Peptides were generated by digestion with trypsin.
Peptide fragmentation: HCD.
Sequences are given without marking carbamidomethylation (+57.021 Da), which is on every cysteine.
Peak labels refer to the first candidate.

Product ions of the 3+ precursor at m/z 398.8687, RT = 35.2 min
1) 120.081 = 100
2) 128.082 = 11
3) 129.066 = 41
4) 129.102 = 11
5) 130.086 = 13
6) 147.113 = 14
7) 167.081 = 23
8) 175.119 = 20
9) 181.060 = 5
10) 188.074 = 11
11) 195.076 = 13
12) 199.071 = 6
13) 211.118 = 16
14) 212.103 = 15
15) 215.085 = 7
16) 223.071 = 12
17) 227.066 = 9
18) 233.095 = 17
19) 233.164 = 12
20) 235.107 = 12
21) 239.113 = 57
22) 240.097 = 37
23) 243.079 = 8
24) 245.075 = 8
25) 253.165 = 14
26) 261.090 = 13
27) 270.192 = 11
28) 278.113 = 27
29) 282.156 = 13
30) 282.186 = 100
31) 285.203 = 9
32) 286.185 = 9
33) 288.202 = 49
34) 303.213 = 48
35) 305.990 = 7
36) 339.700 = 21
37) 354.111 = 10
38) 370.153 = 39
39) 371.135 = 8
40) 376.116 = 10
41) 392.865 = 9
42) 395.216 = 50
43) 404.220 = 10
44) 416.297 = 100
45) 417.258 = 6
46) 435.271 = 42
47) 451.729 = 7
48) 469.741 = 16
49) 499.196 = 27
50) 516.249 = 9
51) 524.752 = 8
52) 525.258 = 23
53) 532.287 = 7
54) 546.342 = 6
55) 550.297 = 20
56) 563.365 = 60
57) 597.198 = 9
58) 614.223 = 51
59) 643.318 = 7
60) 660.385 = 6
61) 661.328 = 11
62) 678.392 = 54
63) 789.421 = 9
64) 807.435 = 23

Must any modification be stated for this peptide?
No modification to report.

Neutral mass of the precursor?
1193.584 Da, obtained as 3 × (m/z − 1.00728).

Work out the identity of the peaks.
y3 = 416.297 | y4^2 = 282.186 | immonium F = 120.081 | y4 = 563.365 | b2-H2O = 239.113 | y5 = 678.392 | b5-H2O = 614.223 | y6-H2O^2 = 395.216 | y2 = 303.213 | b3-H2O = 370.153 | b2-NH3 = 240.097 | b4-H2O = 499.196 | y8-NH3^2 = 525.258 | y6 = 807.435 | y5^2 = 339.700 | internal ME-CO = 233.095 | y7^2 = 469.741 | y1 = 147.113 | internal ME = 261.090 | y1-NH3 = 130.086 | internal LR = 270.192 | y1-H2O = 129.102 | internal MED = 376.116 | y6^2 = 404.220 | y2-NH3 = 286.185 | p-H2O^3 = 392.865 | y6-H2O = 789.421 | internal ED-H2O = 227.066 | y2-H2O = 285.203 | b3-NH3 = 371.135 | internal ED = 245.075 | internal ME-H2O = 243.079 | b8^2 = 524.752 | internal DFLR = 532.287 | internal FLR = 417.258 | y4-NH3 = 546.342 | y5-H2O = 660.385

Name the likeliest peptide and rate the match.
QQMEDFLRK
Chance of being right: 99%

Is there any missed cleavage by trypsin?
Missed after R8; count 1.

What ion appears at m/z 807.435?
Ion y6 is the peak at m/z 807.435: the last 6 residues (EDFLRK), charge 1+.

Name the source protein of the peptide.
Putative ankyrin repeat domain-containing protein 26-like protein (ANKRD26P1, Q6NSI1), residues 195 to 203.

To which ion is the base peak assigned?
Ion y3 is the peak at m/z 416.297: the last 3 residues (LRK), charge 1+.